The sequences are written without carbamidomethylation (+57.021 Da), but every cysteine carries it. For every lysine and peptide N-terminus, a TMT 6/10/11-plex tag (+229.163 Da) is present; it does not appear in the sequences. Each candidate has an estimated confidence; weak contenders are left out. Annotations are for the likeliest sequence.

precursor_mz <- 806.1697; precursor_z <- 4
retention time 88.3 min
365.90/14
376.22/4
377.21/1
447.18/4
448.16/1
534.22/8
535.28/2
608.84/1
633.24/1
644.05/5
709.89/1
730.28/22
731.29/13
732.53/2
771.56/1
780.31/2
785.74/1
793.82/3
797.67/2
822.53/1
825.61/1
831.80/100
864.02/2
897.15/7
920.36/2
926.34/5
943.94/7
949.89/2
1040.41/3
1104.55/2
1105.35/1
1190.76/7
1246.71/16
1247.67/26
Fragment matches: 376.22 = y1 | 447.18 = y2 | 534.22 = y3 | 730.28 = y5 | 365.90 = y5^2 | 1040.41 = b16^2 | 1246.71 = b20^2 | 926.34 = b6-H2O | 377.21 = y1 13C | 448.16 = y2 13C | 535.28 = y3 13C | 731.29 = y5 13C
Candidate: DIIEDEDGVAMPHQWLEGNLPVSAK, probability 90%
Modifications: only the fixed ones
Chemical formula: C137[13C]8H227N33[15N]2O45S
Matched intensity: 34%
Bonds covered: 5 of 24
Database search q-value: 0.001
From protein: Diacylglycerol kinase eta (Dgkh, D3YXJ0)
Organism: Mus musculus
Neutral mass: 3220.650 Da
Stretches of unproven order: D1-L16, E17-L20, P21-V22

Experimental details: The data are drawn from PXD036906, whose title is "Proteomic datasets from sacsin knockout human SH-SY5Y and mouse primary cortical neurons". Species: Mus musculus. The protease used was trypsin. Fragmentation | CID. Expect fragment mass errors of up to 0.5 m/z.